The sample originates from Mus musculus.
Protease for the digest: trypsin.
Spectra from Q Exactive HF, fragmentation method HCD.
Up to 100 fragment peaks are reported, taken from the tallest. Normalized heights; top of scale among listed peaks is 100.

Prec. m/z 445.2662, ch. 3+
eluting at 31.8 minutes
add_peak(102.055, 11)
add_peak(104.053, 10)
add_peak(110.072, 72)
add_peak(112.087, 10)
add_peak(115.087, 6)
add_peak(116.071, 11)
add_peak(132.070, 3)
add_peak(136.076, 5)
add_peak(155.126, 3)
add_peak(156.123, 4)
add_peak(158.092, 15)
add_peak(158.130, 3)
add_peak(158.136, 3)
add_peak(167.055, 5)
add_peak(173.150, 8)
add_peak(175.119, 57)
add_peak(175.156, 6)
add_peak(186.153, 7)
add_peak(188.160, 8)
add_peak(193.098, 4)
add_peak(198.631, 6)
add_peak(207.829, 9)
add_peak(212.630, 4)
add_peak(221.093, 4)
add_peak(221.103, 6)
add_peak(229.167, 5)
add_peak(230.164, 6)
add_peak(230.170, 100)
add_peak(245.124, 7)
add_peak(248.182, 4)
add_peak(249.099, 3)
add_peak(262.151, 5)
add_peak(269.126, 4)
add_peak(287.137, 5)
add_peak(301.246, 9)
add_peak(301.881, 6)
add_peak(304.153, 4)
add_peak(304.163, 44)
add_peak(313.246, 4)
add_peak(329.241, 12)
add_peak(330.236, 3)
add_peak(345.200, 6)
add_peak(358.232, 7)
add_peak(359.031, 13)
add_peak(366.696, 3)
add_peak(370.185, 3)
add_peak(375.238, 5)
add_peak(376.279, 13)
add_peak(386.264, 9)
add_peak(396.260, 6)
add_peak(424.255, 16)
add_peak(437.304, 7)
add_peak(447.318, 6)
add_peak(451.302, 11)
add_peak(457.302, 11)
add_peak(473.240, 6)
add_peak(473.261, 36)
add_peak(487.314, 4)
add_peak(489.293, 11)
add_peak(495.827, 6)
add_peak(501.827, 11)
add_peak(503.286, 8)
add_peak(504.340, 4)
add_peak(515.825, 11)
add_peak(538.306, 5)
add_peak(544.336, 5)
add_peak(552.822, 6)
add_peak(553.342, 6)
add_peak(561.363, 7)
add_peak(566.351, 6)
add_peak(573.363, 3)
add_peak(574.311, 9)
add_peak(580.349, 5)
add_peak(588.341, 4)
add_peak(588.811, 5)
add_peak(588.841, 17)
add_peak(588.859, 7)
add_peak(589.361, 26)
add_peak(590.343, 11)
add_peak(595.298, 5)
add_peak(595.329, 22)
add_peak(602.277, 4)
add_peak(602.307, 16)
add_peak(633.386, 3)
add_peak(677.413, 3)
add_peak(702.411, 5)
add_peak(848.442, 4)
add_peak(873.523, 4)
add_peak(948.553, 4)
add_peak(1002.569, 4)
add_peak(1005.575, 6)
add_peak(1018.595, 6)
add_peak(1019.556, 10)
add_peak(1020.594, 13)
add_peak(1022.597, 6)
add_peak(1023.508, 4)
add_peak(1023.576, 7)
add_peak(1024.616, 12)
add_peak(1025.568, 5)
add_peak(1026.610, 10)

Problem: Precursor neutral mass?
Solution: (m/z − 1.00728) × 3 = 1332.777 Da.

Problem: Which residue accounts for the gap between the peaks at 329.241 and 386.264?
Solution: The observed gap, 57.023, agrees with the residue mass of glycine (G), 57.021.

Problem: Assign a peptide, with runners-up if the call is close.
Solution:
1) [+229.1629]-VGASK[+229.1629]EER, 0.99

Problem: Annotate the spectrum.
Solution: 102.055 = immonium E; 112.087 = immonium R-NH3; 158.092 = y1-NH3+; 175.119 = y1+; 287.137 = y2-NH3+; 301.246 = a1+; 304.163 = y2+; 329.241 = b1+; 386.264 = b2+; 451.302 = b5++; 457.302 = b3+; 503.286 = y7++; 515.825 = b6++; 544.336 = b4+; 573.363 = int. GASK[+229.1629]; 580.349 = b7++; 948.553 = y6+; 1005.575 = y7+

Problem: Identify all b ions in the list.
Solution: b1, b2, b3, b4, b5, b6 and b7.